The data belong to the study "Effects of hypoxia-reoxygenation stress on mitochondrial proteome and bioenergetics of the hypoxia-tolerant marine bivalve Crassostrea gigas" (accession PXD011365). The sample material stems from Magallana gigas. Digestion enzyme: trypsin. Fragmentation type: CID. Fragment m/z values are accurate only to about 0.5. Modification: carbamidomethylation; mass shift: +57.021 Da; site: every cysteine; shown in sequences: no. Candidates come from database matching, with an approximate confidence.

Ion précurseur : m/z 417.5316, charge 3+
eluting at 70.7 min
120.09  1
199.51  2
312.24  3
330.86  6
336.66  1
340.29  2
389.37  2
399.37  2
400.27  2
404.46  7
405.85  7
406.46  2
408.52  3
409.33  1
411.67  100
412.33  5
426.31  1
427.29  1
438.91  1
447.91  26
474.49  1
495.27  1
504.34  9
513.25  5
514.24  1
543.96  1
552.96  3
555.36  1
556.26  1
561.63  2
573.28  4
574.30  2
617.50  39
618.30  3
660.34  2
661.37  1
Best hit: QDISFFDNHK
Estimated confidence: 99%
Alternatives: none
Mods: none
Molecular formula: C56H79N15O18
Theoretical neutral mass: 1249.5728 Da
Precursor neutral mass: 1249.573 Da
Order not fixed by the main ion series: D7-K10
Assigned peaks: 404.46 y(6)^2; 411.67 precursor-18^3; 447.91 y(7)^2; 504.34 y(8)^2; 513.25 y(4); 514.24 y(4) 13C; 561.63 y(9)^2; 573.28 b(5)-18; 660.34 y(5); 661.37 y(5) 13C